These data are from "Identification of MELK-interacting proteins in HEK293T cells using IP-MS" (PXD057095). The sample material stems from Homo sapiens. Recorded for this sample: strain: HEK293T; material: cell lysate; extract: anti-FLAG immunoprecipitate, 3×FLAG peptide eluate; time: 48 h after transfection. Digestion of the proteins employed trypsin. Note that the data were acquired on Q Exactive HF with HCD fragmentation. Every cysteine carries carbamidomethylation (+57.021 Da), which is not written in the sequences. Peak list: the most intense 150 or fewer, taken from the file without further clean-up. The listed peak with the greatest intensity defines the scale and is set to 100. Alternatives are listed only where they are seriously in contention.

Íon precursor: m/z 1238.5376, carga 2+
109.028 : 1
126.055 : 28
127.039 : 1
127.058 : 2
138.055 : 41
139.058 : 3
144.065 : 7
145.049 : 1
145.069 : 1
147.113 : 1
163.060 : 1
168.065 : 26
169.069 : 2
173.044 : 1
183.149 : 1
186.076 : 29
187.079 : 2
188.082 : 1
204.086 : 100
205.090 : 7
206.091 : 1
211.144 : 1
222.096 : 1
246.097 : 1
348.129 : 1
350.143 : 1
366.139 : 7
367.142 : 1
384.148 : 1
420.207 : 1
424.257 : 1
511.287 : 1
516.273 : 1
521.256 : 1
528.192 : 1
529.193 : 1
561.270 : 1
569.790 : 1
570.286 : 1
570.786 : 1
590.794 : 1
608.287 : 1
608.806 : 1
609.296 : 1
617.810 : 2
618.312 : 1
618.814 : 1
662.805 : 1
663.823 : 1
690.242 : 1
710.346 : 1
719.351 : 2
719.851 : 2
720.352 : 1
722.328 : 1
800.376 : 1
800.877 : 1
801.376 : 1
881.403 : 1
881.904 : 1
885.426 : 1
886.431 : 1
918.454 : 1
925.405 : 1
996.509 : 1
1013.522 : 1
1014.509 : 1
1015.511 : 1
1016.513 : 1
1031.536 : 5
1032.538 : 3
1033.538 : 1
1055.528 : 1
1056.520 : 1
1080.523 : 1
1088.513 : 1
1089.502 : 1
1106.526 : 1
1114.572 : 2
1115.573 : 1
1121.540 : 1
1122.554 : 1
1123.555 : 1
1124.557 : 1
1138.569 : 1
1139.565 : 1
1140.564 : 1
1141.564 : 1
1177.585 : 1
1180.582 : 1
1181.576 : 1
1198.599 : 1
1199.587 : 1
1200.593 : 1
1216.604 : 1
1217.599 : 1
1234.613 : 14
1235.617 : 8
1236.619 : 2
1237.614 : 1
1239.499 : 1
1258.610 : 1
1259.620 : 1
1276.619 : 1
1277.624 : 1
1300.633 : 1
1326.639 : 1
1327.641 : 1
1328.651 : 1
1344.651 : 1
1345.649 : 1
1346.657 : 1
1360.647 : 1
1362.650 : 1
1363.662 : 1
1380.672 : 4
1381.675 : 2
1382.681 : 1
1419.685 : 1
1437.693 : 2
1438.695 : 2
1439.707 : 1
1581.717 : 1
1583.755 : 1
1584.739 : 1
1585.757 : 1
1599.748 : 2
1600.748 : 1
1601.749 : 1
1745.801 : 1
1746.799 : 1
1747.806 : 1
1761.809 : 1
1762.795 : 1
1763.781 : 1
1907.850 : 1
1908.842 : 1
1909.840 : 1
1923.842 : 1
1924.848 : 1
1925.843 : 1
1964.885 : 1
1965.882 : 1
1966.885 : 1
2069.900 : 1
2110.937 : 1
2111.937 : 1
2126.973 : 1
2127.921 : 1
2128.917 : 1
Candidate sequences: not identified